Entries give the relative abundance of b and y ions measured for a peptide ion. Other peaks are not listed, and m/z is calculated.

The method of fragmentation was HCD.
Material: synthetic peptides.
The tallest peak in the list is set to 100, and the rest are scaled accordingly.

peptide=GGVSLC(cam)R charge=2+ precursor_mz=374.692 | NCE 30
[115.0502] 4 = b_2 / [175.1190] 10 = y_1 / [214.1186] 5 = b_3 /
[268.1365] 1 = y_4++ / [301.1506] 2 = b_4 / [317.6707] 1 = y_5++ /
[335.1496] 12 = y_2 / [448.2337] 18 = y_3 / [535.2657] 100 = y_4 /
[634.3341] 7 = y_5

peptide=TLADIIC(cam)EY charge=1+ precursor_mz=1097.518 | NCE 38
[182.0812] 5 = y_1 / [215.1390] 93 = b_2 / [286.1761] 23 = b_3 /
[401.2031] 100 = b_4 / [471.1544] 6 = y_3 / [514.2871] 16 = b_5

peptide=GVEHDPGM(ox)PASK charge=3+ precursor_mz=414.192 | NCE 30
[147.1128] 18 = y_1 / [157.0972] 11 = b_2 / [201.6210] 26 = y_4++ /
[234.1448] 30 = y_2 / [305.1819] 16 = y_3 / [346.6536] 11 = b_7++ /
[402.2347] 100 = y_4 / [538.2256] 22 = b_5 / [606.2916] 8 = y_6 /
[692.2998] 56 = b_7 / [703.3444] 14 = y_7

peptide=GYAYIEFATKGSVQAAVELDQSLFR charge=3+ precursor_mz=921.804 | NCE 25
[175.1190] 19 = y_1 / [221.0921] 15 = b_2 / [292.1292] 43 = b_3 /
[322.1874] 36 = y_2 / [435.2714] 11 = y_3 / [455.1925] 29 = b_4 /
[504.2614] 3 = y_8++ / [522.3035] 22 = y_4 / [553.7957] 9 = y_9++ /
[568.2766] 21 = b_5 / [589.3142] 2 = y_10++ / [624.8328] 2 = y_11++ /
[644.8140] 5 = b_12++ / [650.3621] 25 = y_5 / [688.8621] 6 = y_12++ /
[694.3483] 3 = b_13++ / [697.3192] 15 = b_6 / [738.3963] 5 = y_13++ /
[758.3776] 19 = b_14++ / [765.3890] 68 = y_6 / [793.8961] 40 = b_15++ /
[829.4147] 33 = b_16++ / [844.3876] 12 = b_7 / [874.4705] 9 = y_16++ /
[878.4730] 61 = y_7 / [878.9489] 11 = b_17++ / [915.4247] 10 = b_8 /
[924.9943] 12 = y_17++ / [943.4702] 11 = b_18++ / [960.5129] 15 = y_18++ /
[1007.5156] 100 = y_8 / [1016.4724] 8 = b_9 / [1034.0471] 24 = y_19++ /
[1098.5684] 42 = y_20++ / [1106.5841] 58 = y_9 / [1144.5674] 5 = b_10 /
[1155.1105] 27 = y_21++ / [1177.6212] 37 = y_10 / [1201.5887] 4 = b_11 /
[1236.6421] 11 = y_22++ / [1248.6583] 24 = y_11 / [1272.1606] 4 = y_23++ /
[1288.6208] 8 = b_12 / [1376.7168] 11 = y_12 / [1387.6892] 12 = b_13 /
[1515.7478] 6 = b_14 / [1586.7849] 4 = b_15 / [1657.8220] 5 = b_16

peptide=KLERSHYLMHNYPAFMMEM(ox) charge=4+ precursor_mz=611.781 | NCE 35
[166.0532] 100 = y_1 / [242.1863] 4 = b_2 / [295.0958] 9 = y_2 /
[343.1943] 1 = b_8+++ / [371.2289] 2 = b_3 / [376.2141] 1 = b_6++ /
[426.1363] 3 = y_3 / [432.5608] 2 = b_10+++ / [457.7458] 2 = b_7++ /
[470.5751] 14 = b_11+++ / [514.2878] 4 = b_8++ / [524.9295] 13 = b_12+++ /
[527.3300] 1 = b_4 / [557.2805] 3 = b_13+++ / [579.8080] 6 = b_9++ /
[580.9595] 13 = b_14+++ / [629.9823] 1 = b_15+++ / [648.3375] 9 = b_10++ /
[705.3589] 19 = b_11++ / [786.8906] 30 = b_12++ / [835.4170] 5 = b_13++ /
[870.9355] 27 = b_14++ / [914.4843] 2 = b_7 / [944.4698] 24 = b_15++ /
[1009.9901] 9 = b_16++ / [1027.5684] 2 = b_8 / [1158.6088] 3 = b_9

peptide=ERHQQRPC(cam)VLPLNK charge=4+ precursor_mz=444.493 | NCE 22
[131.0815] 1 = y_2++ / [147.1128] 7 = y_1 / [212.1086] 4 = b_3++ /
[236.1499] 14 = y_4++ / [261.1557] 9 = y_2 / [276.1379] 2 = b_4++ /
[286.1510] 2 = b_2 / [292.6920] 2 = y_5++ / [364.8420] 10 = b_8+++ /
[374.2398] 3 = y_3 / [397.8648] 42 = b_9+++ / [418.2177] 2 = b_6++ /
[423.2099] 7 = b_3 / [435.5595] 36 = b_10+++ / [451.5871] 5 = y_11+++ /
[467.9105] 4 = b_11+++ / [471.2926] 100 = y_4 / [497.2734] 2 = y_12+++ /
[505.6051] 1 = b_12+++ / [543.6194] 1 = b_13+++ / [546.7594] 20 = b_8++ /
[548.8184] 2 = y_9++ / [549.3071] 2 = y_13+++ / [584.3766] 7 = y_5 /
[596.2936] 100 = b_9++ / [612.8477] 6 = y_10++ / [652.8356] 41 = b_10++ /
[676.8770] 6 = y_11++ / [757.9041] 10 = b_12++

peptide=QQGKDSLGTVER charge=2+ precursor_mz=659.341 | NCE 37
[175.1190] 43 = y_1 / [257.1244] 6 = b_2 / [304.1616] 8 = y_2 /
[314.1459] 2 = b_3 / [403.2299] 9 = y_3 / [442.2408] 1 = b_4 /
[502.7722] 2 = y_9++ / [504.2776] 7 = y_4 / [531.2829] 7 = y_10++ /
[561.2991] 61 = y_5 / [674.3832] 27 = y_6 / [761.4152] 100 = y_7 /
[876.4421] 91 = y_8 / [1004.5371] 13 = y_9 / [1061.5586] 70 = y_10

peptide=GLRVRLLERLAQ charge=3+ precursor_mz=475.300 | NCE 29
[147.0764] 100 = y_1 / [164.1106] 1 = b_3++ / [171.1128] 26 = b_2 /
[218.1135] 30 = y_2 / [291.6954] 86 = b_5++ / [327.2139] 19 = b_3 /
[331.1976] 2 = y_3 / [348.2374] 10 = b_6++ / [404.7794] 8 = b_7++ /
[421.7584] 3 = y_7++ / [426.2823] 7 = b_4 / [469.3007] 55 = b_8++ /
[487.2987] 26 = y_4 / [499.8089] 18 = y_8++ / [547.3513] 7 = b_9++ /
[549.3431] 73 = y_9++ / [582.3834] 6 = b_5 / [603.8933] 2 = b_10++ /
[616.3413] 42 = y_5 / [627.3937] 3 = y_10++ / [639.4119] 18 = b_11++ /
[729.4254] 25 = y_6 / [842.5094] 22 = y_7

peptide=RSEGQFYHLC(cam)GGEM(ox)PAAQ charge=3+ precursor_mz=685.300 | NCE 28
[147.0764] 33 = y_1 / [218.1135] 22 = y_2 / [244.1404] 1 = b_2 /
[373.1830] 1 = b_3 / [386.2034] 16 = y_4 / [503.2305] 4 = b_8++ /
[558.2631] 4 = b_5 / [559.7725] 4 = b_9++ / [639.7878] 14 = b_10++ /
[668.2986] 16 = b_11++ / [696.8093] 14 = b_12++ / [705.3315] 5 = b_6 /
[761.3306] 59 = b_13++ / [834.8483] 100 = b_14++ / [868.3948] 7 = b_7 /
[883.3747] 3 = b_15++ / [905.8798] 4 = y_16++ / [918.8932] 22 = b_16++ /
[954.4118] 8 = b_17++ / [1005.4537] 6 = b_8 / [1118.5377] 6 = b_9 /
[1186.4979] 1 = y_11 / [1278.5684] 2 = b_10

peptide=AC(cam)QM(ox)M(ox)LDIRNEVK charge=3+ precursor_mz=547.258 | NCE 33
[147.1128] 55 = y_1 / [232.0750] 53 = b_2 / [246.1812] 49 = y_2 /
[323.1876] 2 = y_5++ / [360.1336] 7 = b_3 / [375.2238] 2 = y_3 /
[379.7296] 100 = y_6++ / [437.2431] 8 = y_7++ / [489.2667] 3 = y_4 /
[493.7851] 10 = y_8++ / [507.1690] 4 = b_4 / [567.3028] 19 = y_9++ /
[640.8205] 39 = y_10++ / [645.3679] 9 = y_5 / [697.7967] 2 = b_11++ /
[704.8498] 44 = y_11++ / [758.4519] 27 = y_6 / [784.8651] 9 = y_12++ /
[873.4789] 11 = y_7 / [882.3154] 2 = b_7 / [986.5629] 7 = y_8 /
[1133.5983] 3 = y_9

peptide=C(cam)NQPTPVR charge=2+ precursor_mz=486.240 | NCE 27
[175.1190] 7 = y_1 / [274.1874] 1 = y_2 / [275.0808] 24 = b_2 /
[285.1739] 2 = y_5++ / [349.2032] 2 = y_6++ / [371.2401] 18 = y_3 /
[403.1394] 31 = b_3 / [406.2247] 1 = y_7++ / [472.2878] 5 = y_4 /
[569.3406] 100 = y_5 / [601.2399] 1 = b_5 / [697.3992] 17 = y_6 /
[811.4421] 2 = y_7

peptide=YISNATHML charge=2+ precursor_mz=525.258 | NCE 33
[132.1019] 37 = y_1 / [277.1547] 22 = b_2 / [400.2013] 48 = y_3 /
[501.2490] 13 = y_4 / [773.3610] 100 = y_7 / [886.4451] 13 = y_8

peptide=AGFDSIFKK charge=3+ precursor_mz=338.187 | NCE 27
[129.0659] 18 = b_2 / [147.1128] 78 = y_1 / [275.2078] 31 = y_2 /
[311.6998] 12 = y_5++ / [369.2133] 20 = y_6++ / [422.2762] 48 = y_3 /
[442.7475] 25 = y_7++ / [471.2582] 31 = y_8++ / [535.3602] 17 = y_4 /
[622.3923] 62 = y_5 / [737.4192] 100 = y_6